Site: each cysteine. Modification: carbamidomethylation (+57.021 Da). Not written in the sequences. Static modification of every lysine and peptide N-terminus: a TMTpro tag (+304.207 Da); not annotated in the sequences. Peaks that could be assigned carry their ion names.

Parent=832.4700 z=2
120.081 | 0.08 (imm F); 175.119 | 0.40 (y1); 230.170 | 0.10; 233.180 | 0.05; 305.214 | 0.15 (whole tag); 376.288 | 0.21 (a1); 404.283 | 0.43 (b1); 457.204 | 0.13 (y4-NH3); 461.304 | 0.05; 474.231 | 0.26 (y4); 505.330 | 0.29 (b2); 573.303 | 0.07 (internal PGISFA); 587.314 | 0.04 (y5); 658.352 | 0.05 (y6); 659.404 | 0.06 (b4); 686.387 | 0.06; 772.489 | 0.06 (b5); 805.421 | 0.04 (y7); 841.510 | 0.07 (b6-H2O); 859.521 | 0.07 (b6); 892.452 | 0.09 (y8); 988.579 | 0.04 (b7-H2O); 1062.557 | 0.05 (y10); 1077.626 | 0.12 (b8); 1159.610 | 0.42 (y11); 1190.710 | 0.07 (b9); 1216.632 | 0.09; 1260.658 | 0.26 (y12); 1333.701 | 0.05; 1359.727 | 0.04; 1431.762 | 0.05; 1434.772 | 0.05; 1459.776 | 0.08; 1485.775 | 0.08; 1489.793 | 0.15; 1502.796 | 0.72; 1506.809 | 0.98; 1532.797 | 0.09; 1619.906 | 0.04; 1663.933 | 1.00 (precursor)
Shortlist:
  VTPGISFAIPSDR (0.99)
Mods: only the fixed ones
Theoretical neutral mass: 1662.9266 Da
Matched intensity: 62%
Bonds covered: 10 of 12
Source protein: Serine protease HTRA2, mitochondrial (HTRA2, A0A9F2RFU5)
Precursor neutral mass: 1662.925 Da
Stretches of unproven order: P10-D12

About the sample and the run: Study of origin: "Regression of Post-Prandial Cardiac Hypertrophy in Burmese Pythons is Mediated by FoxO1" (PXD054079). The sample was taken from Python bivittatus. Recorded for this sample: material: heart ventricle tissue; mixed: pooled feeding timepoints (TMT multiplex). Cleaved with trypsin. MS used: Q Exactive HF-X. Note that fragments of known charge are reported as if singly charged.